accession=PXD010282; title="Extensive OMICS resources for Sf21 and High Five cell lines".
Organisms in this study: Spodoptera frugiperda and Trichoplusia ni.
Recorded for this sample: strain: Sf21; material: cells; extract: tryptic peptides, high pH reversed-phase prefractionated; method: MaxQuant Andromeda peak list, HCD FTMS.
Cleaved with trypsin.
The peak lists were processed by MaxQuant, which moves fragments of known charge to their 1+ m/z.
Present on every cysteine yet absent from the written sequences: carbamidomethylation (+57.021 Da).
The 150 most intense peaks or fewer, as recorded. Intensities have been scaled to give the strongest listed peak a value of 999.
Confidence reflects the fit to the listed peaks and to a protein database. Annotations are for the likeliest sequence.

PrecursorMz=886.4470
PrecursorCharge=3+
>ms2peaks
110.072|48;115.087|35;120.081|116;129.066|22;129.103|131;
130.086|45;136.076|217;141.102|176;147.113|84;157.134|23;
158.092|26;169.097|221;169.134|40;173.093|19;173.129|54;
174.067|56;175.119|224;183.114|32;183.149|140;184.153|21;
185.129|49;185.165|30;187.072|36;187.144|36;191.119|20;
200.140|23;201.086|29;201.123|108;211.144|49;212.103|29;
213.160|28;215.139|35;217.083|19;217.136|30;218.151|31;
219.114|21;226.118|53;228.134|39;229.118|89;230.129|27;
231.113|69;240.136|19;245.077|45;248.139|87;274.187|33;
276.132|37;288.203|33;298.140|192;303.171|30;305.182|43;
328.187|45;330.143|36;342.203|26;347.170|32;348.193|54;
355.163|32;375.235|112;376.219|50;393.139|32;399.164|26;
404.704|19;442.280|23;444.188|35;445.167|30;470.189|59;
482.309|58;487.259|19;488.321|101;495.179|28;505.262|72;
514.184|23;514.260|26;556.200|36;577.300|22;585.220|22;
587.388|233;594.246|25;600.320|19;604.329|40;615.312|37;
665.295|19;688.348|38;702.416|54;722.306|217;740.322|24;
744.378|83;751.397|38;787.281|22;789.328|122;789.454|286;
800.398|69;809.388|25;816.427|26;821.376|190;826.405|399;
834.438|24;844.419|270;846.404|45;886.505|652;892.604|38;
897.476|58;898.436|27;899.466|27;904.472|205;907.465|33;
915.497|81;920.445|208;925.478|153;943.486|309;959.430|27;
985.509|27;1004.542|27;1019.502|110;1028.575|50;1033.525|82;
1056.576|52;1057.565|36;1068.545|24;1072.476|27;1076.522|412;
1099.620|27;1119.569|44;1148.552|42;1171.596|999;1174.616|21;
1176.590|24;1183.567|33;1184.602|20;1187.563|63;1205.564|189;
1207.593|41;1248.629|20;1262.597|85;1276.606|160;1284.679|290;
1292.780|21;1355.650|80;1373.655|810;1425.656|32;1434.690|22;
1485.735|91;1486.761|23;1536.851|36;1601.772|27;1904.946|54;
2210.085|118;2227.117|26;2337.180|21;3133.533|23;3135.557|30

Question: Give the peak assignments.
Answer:
| m/z | ion |
|---|---|
| 175.119 | y1 |
| 274.187 | y2 |
| 375.235 | y3 |
| 488.321 | y4 |
| 587.388 | y5 |
| 702.416 | y6 |
| 789.454 | y7 |
| 904.472 | y8 |
| 1019.502 | y9 |
| 1076.522 | y10 |
| 1205.564 | y11 |
| 1276.606 | y12 |
| 1373.655 | y13 |
| 1601.772 | y15 |
| 907.465 | y17++ |
| 514.260 | b4 |
| 615.312 | b5 |
| 844.419 | b7 |
| 943.486 | b8 |
| 1056.576 | b9 |
| 1171.596 | b10 |
| 1284.679 | b11 |
| 158.092 | y1-NH3 |
| 1187.563 | y11-H2O |
| 1355.650 | y13-H2O |
| 826.405 | b7-H2O |
| 925.478 | b8-H2O |
| 577.300 | b10-H2O++ |
| 1183.567 | b22-H2O++ |
| 816.427 | a7 |
| 1028.575 | a9 |
| 141.102 | internal-PA-CO |
| 169.097 | internal-PA |
| 173.093 | internal-AE-CO |
| 173.129 | internal-TV-CO |
| 183.114 | internal-TV-H2O |
| 183.149 | internal-LP-CO |
| 185.165 | internal-VI-CO |
| 187.072 | internal-EG |
| 187.144 | internal-IT-CO |
| 201.086 | internal-AE |
| 201.123 | internal-TV |
| 211.144 | internal-LP |
| 213.160 | internal-VI |
| 215.139 | internal-IT |
| 217.083 | internal-DE-CO |
| 229.118 | internal-ID |
| 245.077 | internal-DE |
| 298.140 | internal-PAE |
| 328.187 | internal-VID |
| 342.203 | internal-IDL |
| 355.163 | internal-PAEG |
| 470.189 | internal-PAEGD |
| 585.220 | internal-PAEGDD |
| 184.153 | internal-LP-CO 13C |

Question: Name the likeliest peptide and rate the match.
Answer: IRDETQTVIDLPAEGDDSDVITVR - 0.99

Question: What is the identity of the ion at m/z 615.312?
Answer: The signal at m/z 615.312 corresponds to b5, namely the first 5 residues (IRDET), charge 1+.

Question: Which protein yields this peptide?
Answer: SFRICE_000483 (SFRICE_000483, A0A2H1VH60, Spodoptera frugiperda), residues 603 to 626; number of other genes with the same peptide: 3.

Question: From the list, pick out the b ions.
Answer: b4, b5, b7, b8, b9, b10 and b11.

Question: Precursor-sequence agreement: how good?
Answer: The expected m/z is 886.4470, making the error 0.0 ppm.